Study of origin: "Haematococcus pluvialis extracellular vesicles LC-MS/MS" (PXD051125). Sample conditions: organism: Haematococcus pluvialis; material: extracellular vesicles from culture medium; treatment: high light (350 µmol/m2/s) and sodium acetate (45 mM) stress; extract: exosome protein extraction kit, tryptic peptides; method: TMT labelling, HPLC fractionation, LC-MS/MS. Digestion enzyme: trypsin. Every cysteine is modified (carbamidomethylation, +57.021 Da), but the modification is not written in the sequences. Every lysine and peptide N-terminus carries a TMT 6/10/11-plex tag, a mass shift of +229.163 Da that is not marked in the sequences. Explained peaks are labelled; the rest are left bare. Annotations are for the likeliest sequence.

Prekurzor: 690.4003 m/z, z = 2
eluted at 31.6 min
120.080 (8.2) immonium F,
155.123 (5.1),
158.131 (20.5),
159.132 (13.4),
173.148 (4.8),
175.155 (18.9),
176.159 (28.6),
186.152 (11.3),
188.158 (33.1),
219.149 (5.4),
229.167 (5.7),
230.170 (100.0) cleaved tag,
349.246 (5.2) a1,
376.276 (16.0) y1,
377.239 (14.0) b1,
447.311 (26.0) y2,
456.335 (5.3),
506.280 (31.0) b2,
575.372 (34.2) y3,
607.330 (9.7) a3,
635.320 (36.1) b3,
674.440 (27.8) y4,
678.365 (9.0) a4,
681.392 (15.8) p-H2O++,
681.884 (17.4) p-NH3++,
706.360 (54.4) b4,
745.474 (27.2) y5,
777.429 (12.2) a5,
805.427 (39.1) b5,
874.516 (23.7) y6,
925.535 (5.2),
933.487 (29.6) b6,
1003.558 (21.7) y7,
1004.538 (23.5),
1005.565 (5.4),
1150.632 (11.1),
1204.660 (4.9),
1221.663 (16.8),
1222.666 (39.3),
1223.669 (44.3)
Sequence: FEEAVQAK (99%)
Formula: C57[13C]8H104N12[15N]2O18; Calculated monoisotopic mass: 1378.7862 Da; Precursor mass error: -0.1 ppm; Cleavages seen: 7 of 7; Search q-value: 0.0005; Protein: Subunit of retromer complex (HaLaN_18767, A0A699ZT07); Residues: 21-28; Observed mass: 1378.786 Da